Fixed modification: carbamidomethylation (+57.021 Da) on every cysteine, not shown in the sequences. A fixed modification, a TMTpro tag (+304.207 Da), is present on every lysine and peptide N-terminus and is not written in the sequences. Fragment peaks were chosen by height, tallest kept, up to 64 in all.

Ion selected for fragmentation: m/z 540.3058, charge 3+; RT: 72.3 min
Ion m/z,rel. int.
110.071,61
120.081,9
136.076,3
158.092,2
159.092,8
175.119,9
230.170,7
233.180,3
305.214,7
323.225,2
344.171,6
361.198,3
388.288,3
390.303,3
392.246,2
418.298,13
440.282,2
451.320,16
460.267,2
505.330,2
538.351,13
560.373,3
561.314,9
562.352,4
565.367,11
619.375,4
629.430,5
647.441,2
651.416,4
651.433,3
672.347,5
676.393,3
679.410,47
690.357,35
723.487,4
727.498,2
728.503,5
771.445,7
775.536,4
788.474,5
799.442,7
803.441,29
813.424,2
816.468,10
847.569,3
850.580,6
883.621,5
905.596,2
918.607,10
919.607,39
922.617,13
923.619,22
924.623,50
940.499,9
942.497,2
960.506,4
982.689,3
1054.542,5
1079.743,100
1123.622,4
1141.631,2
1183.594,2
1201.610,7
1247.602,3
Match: LFNHLETVWR, secure, 99%
Elemental formula: C70[13C]7H116N18[15N]2O18
Intensity explained: 46%
Backbone bonds with an ion: 9 of 9
Measured neutral mass: 1617.896 Da
Interpreted peaks:
175.119: y1+
361.198: y2+
460.267: y3+
561.314: y4+
690.357: y5+
803.441: y6+
940.499: y7+
1054.542: y8+
1201.610: y9+
418.298: b1+
565.367: b2+
679.410: b3+
816.468: b4+
158.092: y1-NH3+
344.171: y2-NH3+
672.347: y5-H2O+
1183.594: y9-H2O+
799.442: b4-NH3+
1141.631: b7-H2O+
390.303: a1+
651.416: a3+
788.474: a4+
110.071: imm. H
120.081: imm. F
159.092: imm. W
305.214: tag ion

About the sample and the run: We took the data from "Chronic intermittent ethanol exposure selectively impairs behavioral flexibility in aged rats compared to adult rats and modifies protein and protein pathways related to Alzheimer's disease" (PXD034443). organism=Rattus norvegicus. The sample: material: hippocampus; time: young adult (8 weeks old at start); tmt mix: ethanol gavage and water gavage rats; fraction: 17. The digest was prepared with trypsin. Mass spectrometer used: Q Exactive HF.